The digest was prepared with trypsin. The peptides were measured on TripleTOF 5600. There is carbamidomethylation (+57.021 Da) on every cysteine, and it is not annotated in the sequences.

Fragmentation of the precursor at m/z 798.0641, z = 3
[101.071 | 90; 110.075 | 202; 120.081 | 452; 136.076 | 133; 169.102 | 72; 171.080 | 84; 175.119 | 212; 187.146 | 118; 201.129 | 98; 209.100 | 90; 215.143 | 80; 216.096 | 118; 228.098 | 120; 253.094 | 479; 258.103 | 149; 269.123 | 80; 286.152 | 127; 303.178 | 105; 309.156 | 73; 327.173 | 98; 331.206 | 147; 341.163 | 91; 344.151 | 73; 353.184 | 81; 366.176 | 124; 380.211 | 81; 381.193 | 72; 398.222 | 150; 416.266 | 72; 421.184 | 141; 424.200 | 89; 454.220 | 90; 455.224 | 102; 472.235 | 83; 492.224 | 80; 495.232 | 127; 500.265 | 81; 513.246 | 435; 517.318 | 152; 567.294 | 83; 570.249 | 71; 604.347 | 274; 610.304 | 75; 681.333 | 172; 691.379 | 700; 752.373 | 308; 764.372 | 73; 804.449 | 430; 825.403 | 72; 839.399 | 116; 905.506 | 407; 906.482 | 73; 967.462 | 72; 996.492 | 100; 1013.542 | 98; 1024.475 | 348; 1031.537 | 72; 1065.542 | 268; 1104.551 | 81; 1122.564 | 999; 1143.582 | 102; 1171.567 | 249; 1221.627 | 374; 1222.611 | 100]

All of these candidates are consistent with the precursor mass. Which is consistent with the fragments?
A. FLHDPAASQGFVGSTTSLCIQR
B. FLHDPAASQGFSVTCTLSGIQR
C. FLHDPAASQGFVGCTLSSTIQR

Result: C, FLHDPAASQGFVGCTLSSTIQR.

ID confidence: almost certain, 99%
Assignments: 101.07 is immonium Q | 120.08 is immonium F | 175.12 is y1 | 253.09 is internal HD | 286.15 is y2-17 | 303.18 is y2 | 366.18 is internal LHD | 380.21 is b3-18 | 398.22 is b3 | 416.27 is y3 | 421.18 is internal HDPA | 455.22 is internal PAASQ | 495.23 is b4-18 | 513.25 is b4 | 517.32 is y4 | 604.35 is y5 | 610.30 is b5 | 681.33 is b6 | 691.38 is y6 | 752.37 is b7 | 804.45 is y7 | 839.40 is b8 | 905.51 is y8 | 967.46 is b9 | 996.49 is a10 | 1024.48 is b10 | 1065.54 is y9 | 1104.55 is y10-18 | 1122.56 is y10 | 1171.57 is b11 | 1221.63 is y11